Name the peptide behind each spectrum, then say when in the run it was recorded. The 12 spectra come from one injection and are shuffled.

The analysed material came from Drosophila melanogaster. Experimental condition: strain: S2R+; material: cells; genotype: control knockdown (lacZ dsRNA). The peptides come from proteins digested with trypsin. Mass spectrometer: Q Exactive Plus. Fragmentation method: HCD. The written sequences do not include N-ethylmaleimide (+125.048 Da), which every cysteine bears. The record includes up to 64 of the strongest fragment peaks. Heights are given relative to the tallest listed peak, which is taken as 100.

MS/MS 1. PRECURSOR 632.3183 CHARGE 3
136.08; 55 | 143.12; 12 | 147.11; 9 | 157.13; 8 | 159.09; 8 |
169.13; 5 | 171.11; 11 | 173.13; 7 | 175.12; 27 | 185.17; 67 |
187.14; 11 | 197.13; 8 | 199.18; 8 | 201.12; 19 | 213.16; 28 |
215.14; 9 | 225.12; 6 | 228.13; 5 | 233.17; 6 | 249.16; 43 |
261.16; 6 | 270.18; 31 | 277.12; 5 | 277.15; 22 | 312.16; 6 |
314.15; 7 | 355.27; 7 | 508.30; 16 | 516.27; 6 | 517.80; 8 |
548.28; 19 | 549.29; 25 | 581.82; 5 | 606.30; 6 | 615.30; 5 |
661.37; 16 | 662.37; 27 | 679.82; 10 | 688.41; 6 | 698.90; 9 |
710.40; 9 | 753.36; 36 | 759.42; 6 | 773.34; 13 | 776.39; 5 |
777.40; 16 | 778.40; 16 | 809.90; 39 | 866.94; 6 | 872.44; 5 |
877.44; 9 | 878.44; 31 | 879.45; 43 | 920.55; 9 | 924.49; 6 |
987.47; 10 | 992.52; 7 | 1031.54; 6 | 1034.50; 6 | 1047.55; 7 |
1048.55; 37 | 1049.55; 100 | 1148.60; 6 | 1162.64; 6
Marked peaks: 136.08 immonium Y, 249.16 a(2), 809.90 y(12)^2, 753.36 y(11)^2, 175.12 y(1), 277.15 b(2), 987.47 y(7), 679.82 y(10)^2, 606.30 y(9)-H2O^2, 759.42 y(6), 615.30 y(9)^2
Peptide call: YLIFEELCKQNVDR (confidence 99%)
RT (min): 188.6

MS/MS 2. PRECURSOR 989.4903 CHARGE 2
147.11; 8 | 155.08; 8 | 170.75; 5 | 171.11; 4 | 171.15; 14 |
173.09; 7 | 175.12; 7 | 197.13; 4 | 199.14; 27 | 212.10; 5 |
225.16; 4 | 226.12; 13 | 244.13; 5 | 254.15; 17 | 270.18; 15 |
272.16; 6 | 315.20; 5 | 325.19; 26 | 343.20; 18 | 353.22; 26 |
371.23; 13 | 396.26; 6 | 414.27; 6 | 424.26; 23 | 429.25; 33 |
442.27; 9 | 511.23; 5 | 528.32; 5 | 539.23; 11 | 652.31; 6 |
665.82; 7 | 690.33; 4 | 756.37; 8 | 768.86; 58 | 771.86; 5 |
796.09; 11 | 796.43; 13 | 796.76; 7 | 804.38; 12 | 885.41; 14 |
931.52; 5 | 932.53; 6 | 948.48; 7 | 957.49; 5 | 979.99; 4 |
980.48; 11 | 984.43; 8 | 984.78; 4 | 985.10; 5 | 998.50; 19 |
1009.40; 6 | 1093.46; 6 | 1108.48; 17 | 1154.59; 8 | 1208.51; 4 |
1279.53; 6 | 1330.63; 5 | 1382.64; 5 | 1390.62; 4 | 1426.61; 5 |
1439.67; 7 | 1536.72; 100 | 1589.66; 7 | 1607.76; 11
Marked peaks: 1536.72 y(13), 768.86 y(13)^2, 429.25 y(4), 199.14 b(2), 353.22 b(4)-H2O, 424.26 b(5)-H2O, 998.50 y(8), 343.20 internal VATA, 254.15 internal VAT-H2O, 270.18 b(3), 885.41 y(7), 171.15 a(2), 371.23 b(4), 226.12 internal APG, 804.38 y(14)^2, 539.23 internal CVPN, 980.48 b(10), 1607.76 y(14), 442.27 b(5), 756.37 y(6), 1154.59 y(10), 147.11 y(1), 155.08 internal PG, 1439.67 y(12), 173.09 internal AT, 414.27 a(5), 652.31 internal PGCGVI, 272.16 internal VAT, 1382.64 y(11), 528.32 y(5), 244.13 internal ATA, 212.10 internal PN, 171.11 internal VA, 197.13 internal VP
Peptide call: VVATAPGCGVIECVPNAK (confidence 98%)
RT (min): 170.3

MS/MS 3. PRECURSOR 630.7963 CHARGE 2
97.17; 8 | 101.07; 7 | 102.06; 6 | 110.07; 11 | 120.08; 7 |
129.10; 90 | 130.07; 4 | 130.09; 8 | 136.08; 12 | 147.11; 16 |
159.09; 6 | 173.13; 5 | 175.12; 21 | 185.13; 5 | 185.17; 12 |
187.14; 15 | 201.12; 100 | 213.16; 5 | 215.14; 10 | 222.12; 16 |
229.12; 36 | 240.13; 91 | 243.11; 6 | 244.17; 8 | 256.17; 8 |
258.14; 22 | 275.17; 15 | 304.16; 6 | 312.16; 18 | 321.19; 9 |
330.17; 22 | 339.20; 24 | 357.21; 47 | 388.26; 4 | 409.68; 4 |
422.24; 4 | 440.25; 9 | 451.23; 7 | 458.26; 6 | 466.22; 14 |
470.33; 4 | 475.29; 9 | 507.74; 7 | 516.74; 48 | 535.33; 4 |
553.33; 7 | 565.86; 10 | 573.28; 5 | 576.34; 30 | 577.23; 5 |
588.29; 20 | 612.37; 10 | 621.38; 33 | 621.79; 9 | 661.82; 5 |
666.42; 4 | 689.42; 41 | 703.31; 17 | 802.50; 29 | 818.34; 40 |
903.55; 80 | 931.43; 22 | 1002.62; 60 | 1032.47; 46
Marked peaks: 201.12 a(2), 516.74 y(8)^2, 1032.47 y(8), 818.34 y(6), 229.12 b(2), 931.43 y(7), 330.17 b(3), 175.12 y(1), 588.29 y(4), 312.16 b(3)-H2O, 703.31 y(5), 466.22 y(7)^2, 110.07 immonium H, 621.79 parent-H2O^2, 451.23 y(3), 120.08 immonium F, 507.74 y(8)-H2O^2, 102.06 immonium E, 304.16 y(2), 573.28 y(9)^2, 409.68 y(6)^2
Peptide call: DITLDDHFER (confidence 99%)
Likely also present: EKVTLITSIGAK (2+, m/z 630.38): 147.11 y(1), 258.14 b(2), 275.17 y(3), 357.21 b(3), 388.26 y(4), 458.26 b(4), 475.29 y(5), 576.34 y(6), 689.42 y(7), 802.50 y(8), 903.55 y(9), 1002.62 y(10)
RT (min): 103.0

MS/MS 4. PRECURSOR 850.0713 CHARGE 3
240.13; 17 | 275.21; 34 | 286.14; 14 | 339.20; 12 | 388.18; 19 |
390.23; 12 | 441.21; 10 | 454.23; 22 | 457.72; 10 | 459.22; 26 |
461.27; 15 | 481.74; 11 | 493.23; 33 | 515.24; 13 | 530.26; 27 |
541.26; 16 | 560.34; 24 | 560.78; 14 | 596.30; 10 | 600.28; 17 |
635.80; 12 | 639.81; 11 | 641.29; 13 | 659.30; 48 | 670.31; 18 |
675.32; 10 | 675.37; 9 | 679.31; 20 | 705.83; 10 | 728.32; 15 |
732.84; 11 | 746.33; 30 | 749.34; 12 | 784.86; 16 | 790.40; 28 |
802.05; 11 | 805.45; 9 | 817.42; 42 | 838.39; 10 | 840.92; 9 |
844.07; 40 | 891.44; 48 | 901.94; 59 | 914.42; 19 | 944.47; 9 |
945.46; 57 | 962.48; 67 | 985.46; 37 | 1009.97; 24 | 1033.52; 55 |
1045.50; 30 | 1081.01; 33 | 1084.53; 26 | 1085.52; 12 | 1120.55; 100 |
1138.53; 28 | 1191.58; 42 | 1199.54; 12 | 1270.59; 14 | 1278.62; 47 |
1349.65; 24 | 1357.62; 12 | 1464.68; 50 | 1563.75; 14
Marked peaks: 1120.55 y(11), 962.48 y(9), 901.94 y(19)^2, 945.46 y(20)^2, 1033.52 y(10), 1464.68 y(15), 659.30 b(7), 891.44 y(8), 1278.62 y(13), 1191.58 y(12), 844.07 parent-H2O^3, 985.46 b(11), 275.21 y(2), 1081.01 y(23)^2, 493.23 b(11)^2, 1045.50 y(22)^2, 746.33 b(8), 790.40 y(7), 1138.53 y(24)^2, 530.26 b(6), 1084.53 b(12), 459.22 b(5), 1349.65 y(14), 1009.97 y(21)^2, 560.34 y(5), 454.23 internal PAAVD, 679.31 b(15)^2, 388.18 b(4), 914.42 b(10), 670.31 b(15)-H2O^2, 240.13 internal PAA, 600.28 b(13)^2, 784.86 b(18)-H2O^2, 461.27 y(4), 728.32 b(8)-H2O, 1270.59 b(14), 560.78 y(11)^2, 1563.75 y(16), 286.14 internal AVD, 641.29 b(7)-H2O, 339.20 internal PAAV, 390.23 y(3), 635.80 b(14)^2, 1357.62 b(15), 1199.54 b(13), 749.34 b(17)-H2O^2, 802.05 y(25)^3, 481.74 y(9)^2, 639.81 y(13)^2, 732.84 y(15)^2, 596.30 y(12)^2, 441.21 b(5)-H2O, 675.32 y(14)^2, 705.83 b(16)-H2O^2, 457.72 b(10)^2, 944.47 y(9)-H2O, 675.37 y(6)
Peptide call: GSKDAAESPAAVDASASAATDDVADKK (confidence 99%)
RT (min): 85.6

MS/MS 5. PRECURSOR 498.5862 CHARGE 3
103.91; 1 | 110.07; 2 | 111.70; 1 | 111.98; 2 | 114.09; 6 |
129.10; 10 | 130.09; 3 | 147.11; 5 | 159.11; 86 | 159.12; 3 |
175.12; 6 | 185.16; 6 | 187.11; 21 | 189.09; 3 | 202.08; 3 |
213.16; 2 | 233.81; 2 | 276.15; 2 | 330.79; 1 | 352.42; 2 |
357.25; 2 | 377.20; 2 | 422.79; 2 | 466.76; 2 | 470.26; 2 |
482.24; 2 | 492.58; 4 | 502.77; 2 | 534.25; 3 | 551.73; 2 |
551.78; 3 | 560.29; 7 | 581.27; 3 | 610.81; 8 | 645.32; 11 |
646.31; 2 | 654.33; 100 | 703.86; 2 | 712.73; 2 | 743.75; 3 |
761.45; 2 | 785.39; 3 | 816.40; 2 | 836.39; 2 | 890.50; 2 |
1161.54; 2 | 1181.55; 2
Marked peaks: 654.33 y(11)^2, 159.11 a(2), 187.11 b(2), 645.32 y(11)-H2O^2, 129.10 y(1)-H2O, 610.81 y(10)^2, 560.29 y(9)^2, 147.11 y(1), 492.58 parent-H2O^3, 130.09 y(1)-NH3, 551.78 y(9)-NH3^2, 189.09 internal ST, 761.45 y(6), 703.86 y(12)^2, 890.50 y(7), 276.15 y(2), 502.77 y(8)^2, 377.20 y(3)
Peptide call: SVSTDNEKQKTEK (confidence 99%)
RT (min): 10.3

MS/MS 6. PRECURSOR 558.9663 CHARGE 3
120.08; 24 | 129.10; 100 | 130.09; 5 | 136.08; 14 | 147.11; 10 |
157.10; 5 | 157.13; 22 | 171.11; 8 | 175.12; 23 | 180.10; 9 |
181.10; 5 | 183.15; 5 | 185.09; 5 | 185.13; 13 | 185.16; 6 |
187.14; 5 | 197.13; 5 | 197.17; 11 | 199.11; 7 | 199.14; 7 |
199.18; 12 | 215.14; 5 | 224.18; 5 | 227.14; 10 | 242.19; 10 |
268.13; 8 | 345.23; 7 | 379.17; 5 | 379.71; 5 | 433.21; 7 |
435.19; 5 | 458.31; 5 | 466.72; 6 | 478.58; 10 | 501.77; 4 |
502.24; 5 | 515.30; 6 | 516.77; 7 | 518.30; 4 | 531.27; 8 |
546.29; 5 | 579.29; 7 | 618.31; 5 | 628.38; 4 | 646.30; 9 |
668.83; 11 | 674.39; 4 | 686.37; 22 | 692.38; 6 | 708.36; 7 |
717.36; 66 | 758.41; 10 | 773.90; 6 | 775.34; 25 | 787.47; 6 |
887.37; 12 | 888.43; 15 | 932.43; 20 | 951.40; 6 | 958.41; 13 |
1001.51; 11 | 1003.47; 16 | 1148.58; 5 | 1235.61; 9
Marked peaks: 717.36 y(11)^2, 775.34 y(5), 120.08 immonium F, 175.12 y(1), 888.43 y(6), 668.83 y(10)^2, 1001.51 y(7), 242.19 b(2), 478.58 y(11)^3, 1235.61 y(9), 646.30 y(4), 531.27 y(3), 708.36 y(11)-H2O^2, 433.21 internal PTSF, 773.90 y(12)^2, 787.47 b(7), 618.31 y(9)^2, 379.17 y(5)-H2O^2, 224.18 b(2)-H2O, 546.29 internal PTSFL, 1148.58 y(8), 674.39 b(6)
Peptide call: KLPTSFLIEDKCR (confidence 99%)
RT (min): 130.3

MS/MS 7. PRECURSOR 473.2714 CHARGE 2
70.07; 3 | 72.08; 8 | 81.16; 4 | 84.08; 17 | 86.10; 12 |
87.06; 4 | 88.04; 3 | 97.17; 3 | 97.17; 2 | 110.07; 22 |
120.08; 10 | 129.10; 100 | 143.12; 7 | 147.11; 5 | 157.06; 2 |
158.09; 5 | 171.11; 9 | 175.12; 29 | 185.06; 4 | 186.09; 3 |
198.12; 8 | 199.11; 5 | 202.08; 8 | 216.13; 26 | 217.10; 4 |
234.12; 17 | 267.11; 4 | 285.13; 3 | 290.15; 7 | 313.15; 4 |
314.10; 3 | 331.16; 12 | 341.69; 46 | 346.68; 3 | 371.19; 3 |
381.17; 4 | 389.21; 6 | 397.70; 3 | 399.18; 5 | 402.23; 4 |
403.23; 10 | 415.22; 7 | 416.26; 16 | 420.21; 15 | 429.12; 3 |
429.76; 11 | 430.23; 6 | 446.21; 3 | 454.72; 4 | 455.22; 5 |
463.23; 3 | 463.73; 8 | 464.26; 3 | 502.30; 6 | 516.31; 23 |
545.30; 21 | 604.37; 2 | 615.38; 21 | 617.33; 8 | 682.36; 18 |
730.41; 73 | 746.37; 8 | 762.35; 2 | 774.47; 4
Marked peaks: 730.41 y(6), 175.12 y(1), 216.13 b(2), 516.31 y(4), 615.38 y(5), 84.08 immonium K-NH3, 86.10 immonium L/I, 331.16 b(3), 429.76 y(7)^2, 403.23 y(3), 72.08 immonium V, 198.12 b(2)-H2O, 290.15 y(2), 430.23 b(4), 158.09 y(1)-NH3, 199.11 b(2)-NH3, 313.15 b(3)-H2O, 402.23 a(4), 464.26 parent-H2O^2, 88.04 immonium D
Peptide call: SKDVIIDR (confidence 99%)
Likely also present: NFHEGLAR (2+, m/z 472.24): 399.18 b(3), 416.26 y(4), 545.30 y(5), 682.36 y(6)
RT (min): 41.0

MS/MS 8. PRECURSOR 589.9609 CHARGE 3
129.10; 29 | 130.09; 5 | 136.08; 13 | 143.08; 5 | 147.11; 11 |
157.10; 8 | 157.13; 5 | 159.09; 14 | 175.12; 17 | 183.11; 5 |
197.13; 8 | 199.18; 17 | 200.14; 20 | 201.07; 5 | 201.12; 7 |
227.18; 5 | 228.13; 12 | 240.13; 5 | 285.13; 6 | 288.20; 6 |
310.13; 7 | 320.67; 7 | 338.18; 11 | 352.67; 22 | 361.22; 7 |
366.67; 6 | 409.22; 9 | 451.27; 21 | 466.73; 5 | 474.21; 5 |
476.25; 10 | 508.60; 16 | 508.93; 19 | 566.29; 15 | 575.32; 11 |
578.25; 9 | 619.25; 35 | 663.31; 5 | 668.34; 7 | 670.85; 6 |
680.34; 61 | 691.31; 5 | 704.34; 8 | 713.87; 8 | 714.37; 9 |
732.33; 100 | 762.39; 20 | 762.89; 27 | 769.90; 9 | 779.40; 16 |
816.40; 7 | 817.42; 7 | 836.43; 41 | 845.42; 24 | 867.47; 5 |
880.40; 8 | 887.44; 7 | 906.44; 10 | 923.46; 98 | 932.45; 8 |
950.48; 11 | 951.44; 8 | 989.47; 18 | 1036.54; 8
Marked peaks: 732.33 b(6), 923.46 y(8), 680.34 y(5), 836.43 y(7), 619.25 b(5), 129.10 internal GV-CO, 845.42 b(7), 451.27 y(3), 989.47 b(9), 199.18 internal II-CO, 175.12 y(1), 779.40 y(6), 566.29 y(4), 136.08 immonium Y, 575.32 y(10)^2, 338.18 y(2), 906.44 y(8)-NH3, 704.34 a(6), 1036.54 y(9), 157.10 internal GV, 932.45 b(8), 817.42 a(7), 201.12 internal IS, 668.34 b(6)-CH4SO, 310.13 b(5)^2, 366.67 b(6)^2, 663.31 y(5)-NH3, 183.11 internal IS-H2O, 227.18 internal II, 466.73 b(8)^2
Peptide call: M[Oxidation]GREEIISGVNDIYR (confidence 99%)
RT (min): 116.0

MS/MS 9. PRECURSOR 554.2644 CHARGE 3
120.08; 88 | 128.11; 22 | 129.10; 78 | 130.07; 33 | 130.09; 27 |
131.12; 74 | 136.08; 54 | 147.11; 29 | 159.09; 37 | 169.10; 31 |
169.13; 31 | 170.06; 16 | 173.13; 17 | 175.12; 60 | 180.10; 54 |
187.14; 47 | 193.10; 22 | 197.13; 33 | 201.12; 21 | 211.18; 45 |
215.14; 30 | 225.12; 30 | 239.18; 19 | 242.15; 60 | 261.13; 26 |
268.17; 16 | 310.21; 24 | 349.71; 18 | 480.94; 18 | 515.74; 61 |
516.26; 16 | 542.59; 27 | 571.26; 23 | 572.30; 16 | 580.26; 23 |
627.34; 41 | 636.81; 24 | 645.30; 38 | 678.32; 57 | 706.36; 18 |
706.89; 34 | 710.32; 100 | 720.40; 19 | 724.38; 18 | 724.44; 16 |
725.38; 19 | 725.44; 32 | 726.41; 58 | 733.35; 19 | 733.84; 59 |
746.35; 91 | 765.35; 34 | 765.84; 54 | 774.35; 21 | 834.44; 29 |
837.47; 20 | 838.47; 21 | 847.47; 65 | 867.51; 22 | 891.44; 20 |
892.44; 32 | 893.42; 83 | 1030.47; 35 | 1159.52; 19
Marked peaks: 710.32 y(10)^2, 746.35 y(5), 120.08 immonium F, 893.42 y(6), 515.74 y(7)^2, 175.12 y(1), 242.15 b(2), 678.32 y(10)-CH4SO^2, 765.84 y(11)-NH3^2, 645.30 y(4), 1030.47 y(7), 765.35 y(11)-H2O^2, 225.12 b(2)-NH3, 636.81 y(9)^2, 580.26 y(8)^2, 571.26 y(8)-H2O^2, 774.35 y(11)^2, 1159.52 y(8), 516.26 y(3)
Peptide call: LQM[Oxidation]LEHFTECIR (confidence 99%)
RT (min): 140.9

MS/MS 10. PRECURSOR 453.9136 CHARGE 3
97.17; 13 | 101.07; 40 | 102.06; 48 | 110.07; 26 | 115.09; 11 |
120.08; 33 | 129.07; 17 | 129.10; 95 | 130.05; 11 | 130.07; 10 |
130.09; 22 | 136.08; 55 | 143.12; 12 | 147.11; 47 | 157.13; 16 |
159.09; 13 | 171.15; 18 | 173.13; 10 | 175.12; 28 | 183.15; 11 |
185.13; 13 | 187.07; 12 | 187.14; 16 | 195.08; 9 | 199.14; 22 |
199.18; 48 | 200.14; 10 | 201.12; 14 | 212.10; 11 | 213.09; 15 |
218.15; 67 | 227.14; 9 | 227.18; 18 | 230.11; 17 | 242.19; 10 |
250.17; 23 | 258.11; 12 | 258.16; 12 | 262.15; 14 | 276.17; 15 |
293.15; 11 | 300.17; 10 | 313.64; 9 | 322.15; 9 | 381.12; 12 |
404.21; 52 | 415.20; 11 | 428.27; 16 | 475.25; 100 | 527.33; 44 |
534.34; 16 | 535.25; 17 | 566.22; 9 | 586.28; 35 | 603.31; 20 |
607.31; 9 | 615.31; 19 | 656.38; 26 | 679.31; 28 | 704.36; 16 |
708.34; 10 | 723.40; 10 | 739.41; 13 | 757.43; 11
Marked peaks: 475.25 y(5), 129.10 y(1)-H2O, 218.15 y(2), 404.21 y(4), 102.06 immonium E, 147.11 y(1), 527.33 b(4), 101.07 immonium Q, 586.28 y(6)-NH3, 656.38 b(5), 130.09 y(1)-NH3, 603.31 y(6), 704.36 y(7), 428.27 b(3), 201.12 y(2)-NH3, 159.09 immonium W, 739.41 b(6)-H2O, 258.11 internal AGE, 757.43 b(6), 293.15 y(6)-H2O^2, 415.20 internal WVE, 200.14 y(2)-H2O, 242.19 b(2)
Peptide call: KLWVETQAGEAK (confidence 99%)
RT (min): 79.1

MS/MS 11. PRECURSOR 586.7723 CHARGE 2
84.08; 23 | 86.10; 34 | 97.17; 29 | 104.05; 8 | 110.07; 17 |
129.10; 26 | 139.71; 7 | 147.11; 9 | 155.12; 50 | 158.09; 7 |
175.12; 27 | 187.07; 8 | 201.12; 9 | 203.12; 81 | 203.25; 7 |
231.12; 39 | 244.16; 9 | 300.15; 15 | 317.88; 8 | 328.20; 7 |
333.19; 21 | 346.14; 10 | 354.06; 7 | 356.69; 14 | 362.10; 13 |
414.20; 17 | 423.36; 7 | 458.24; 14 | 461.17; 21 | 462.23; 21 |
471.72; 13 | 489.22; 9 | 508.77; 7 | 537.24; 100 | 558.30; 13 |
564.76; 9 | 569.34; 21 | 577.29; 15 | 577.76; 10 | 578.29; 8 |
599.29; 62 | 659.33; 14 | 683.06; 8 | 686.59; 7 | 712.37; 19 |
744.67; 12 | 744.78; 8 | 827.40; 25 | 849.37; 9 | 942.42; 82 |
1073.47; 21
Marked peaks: 537.24 y(9)^2, 942.42 y(8), 203.12 a(2), 599.29 y(5), 231.12 b(2), 86.10 immonium L/I, 175.12 y(1), 827.40 y(7), 1073.47 y(9), 462.23 y(4), 333.19 y(3), 461.17 b(4), 712.37 y(6), 110.07 immonium H, 414.20 y(7)^2, 300.15 y(5)^2, 356.69 y(6)^2, 362.10 internal MDD, 471.72 y(8)^2, 577.76 parent-H2O^2, 346.14 b(3), 187.07 internal EG, 104.05 immonium M, 158.09 y(1)-NH3
Peptide call: VMDDIHEGTR (confidence 99%)
RT (min): 42.7

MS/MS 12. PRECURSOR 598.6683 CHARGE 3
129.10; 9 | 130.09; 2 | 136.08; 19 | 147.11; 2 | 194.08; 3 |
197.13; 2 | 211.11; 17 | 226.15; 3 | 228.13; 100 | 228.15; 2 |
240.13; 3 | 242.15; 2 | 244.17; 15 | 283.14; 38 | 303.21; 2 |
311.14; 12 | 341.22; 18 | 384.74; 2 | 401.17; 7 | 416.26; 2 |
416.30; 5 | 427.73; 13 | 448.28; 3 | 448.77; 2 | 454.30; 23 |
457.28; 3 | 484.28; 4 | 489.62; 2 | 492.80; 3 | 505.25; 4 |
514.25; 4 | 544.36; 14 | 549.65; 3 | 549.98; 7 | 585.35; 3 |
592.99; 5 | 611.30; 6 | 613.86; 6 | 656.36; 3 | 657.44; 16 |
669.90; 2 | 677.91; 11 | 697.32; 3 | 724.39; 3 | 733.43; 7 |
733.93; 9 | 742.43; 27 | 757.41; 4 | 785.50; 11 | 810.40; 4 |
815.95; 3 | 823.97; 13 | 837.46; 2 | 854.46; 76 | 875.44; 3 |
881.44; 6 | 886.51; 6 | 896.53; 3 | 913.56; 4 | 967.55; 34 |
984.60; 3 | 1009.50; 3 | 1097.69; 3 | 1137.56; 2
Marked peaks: 283.14 a(2), 742.43 y(12)^2, 136.08 immonium Y, 657.44 y(5), 544.36 y(4), 823.97 y(13)^2, 311.14 b(2), 677.91 y(11)^2, 785.50 y(6), 129.10 y(1)-H2O, 733.93 y(12)-NH3^2, 733.43 y(12)-H2O^2, 613.86 y(10)^2, 881.44 b(7), 592.99 parent-NH3^3, 416.30 y(3), 810.40 b(6), 505.25 b(8)^2, 913.56 y(7), 1009.50 b(8), 984.60 y(8), 549.65 y(13)^3, 457.28 y(7)^2, 492.80 y(8)^2, 1097.69 y(9), 697.32 b(5), 896.53 y(7)-NH3, 448.77 y(7)-NH3^2, 1137.56 b(9), 303.21 y(2), 384.74 y(6)-NH3^2, 130.09 y(1)-NH3, 147.11 y(1)
Peptide call: FYEKEIAQQLQLRK (confidence 99%)
Likely also present: VQLPTSDPLPK (2+, m/z 597.84): 228.13 b(2), 244.17 y(2), 341.22 b(3), 454.30 y(4), 656.36 y(6), 757.41 y(7), 854.46 y(8), 967.55 y(9)
RT (min): 116.9